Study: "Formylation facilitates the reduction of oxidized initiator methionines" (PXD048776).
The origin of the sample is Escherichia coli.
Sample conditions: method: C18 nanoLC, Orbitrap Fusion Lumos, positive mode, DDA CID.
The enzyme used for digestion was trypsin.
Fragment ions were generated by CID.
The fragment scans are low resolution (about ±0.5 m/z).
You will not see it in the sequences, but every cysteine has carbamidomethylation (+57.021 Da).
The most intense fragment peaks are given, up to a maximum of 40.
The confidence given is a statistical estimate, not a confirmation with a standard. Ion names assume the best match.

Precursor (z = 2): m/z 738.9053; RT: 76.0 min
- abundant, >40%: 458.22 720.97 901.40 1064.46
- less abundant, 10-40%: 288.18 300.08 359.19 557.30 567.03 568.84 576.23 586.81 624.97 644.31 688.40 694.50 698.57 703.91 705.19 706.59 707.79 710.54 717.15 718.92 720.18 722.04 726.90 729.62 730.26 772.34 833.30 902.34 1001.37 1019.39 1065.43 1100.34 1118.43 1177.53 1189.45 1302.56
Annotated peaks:
- 288.18: y2
- 359.19: y3
- 458.22: y4
- 557.30: y5
- 644.31: y6
- 772.34: y7
- 901.40: y8
- 1064.46: y9
- 1177.53: y10
- 624.97: y11²⁺
- 300.08: b3
- 576.23: b5
- 705.19: b6
- 833.30: b7
- 1019.39: b9
- 1118.43: b10
- 1189.45: b11
- 1302.56: b12
- 1001.37: b9-H2O
- 729.62: precursor-H2O²⁺
- 1065.43: y9+i
First choice: LDALYEQSVVALR (99%)
PTMs: none; Formula: C66H109N17O21; Precursor error: -1.6 ppm; Intensity explained: 61%; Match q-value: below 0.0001; Source protein: AMP nucleosidase (amn, P0AE13); Protein positions: 17-29; Protein's organism: Escherichia coli; Neutral mass: 1475.796 Da; Residues whose order the peaks leave open: L1-D2